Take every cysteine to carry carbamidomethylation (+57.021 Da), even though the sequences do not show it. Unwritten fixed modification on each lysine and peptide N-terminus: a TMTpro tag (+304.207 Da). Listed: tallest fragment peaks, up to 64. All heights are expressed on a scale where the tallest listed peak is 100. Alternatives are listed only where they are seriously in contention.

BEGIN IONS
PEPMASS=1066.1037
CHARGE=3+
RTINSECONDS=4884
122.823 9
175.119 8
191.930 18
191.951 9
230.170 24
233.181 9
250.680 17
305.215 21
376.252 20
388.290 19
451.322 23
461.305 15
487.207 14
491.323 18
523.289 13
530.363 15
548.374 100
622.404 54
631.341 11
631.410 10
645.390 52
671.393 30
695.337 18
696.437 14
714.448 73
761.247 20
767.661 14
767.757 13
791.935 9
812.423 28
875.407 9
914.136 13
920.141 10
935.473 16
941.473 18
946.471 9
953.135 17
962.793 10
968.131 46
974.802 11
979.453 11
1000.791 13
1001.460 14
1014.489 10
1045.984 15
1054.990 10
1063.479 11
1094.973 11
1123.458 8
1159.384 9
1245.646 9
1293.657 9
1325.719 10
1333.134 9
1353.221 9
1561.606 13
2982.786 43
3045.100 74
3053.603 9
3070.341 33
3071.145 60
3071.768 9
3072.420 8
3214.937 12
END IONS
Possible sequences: {"AM(ox)GDEDS(ph)DES(ph)GGGS(ph)PKPS(ph)PK": "80%", "none of these": "20%"}
Marked peaks: whole tag at 305.22, b1 at 376.25, y1 at 451.32, b2 at 523.29, y2-H2O at 530.36, y2 at 548.37, y6-H3PO4^2 at 622.40, b4-CH4SO at 631.34, y6^2 at 671.39, b4 at 695.34, y4-H3PO4 at 714.45, y4 at 812.42, b6-CH4SO at 875.41, b8-H3PO4 at 1123.46

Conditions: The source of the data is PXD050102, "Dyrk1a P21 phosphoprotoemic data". Material from Mus musculus was analysed. Sample conditions: material: whole brain; time: postnatal day 21; extract: phosphopeptide immunoaffinity enrichment. Proteins were proteolysed with trypsin. Precursors were fragmented using HCD; instrument: Orbitrap Fusion.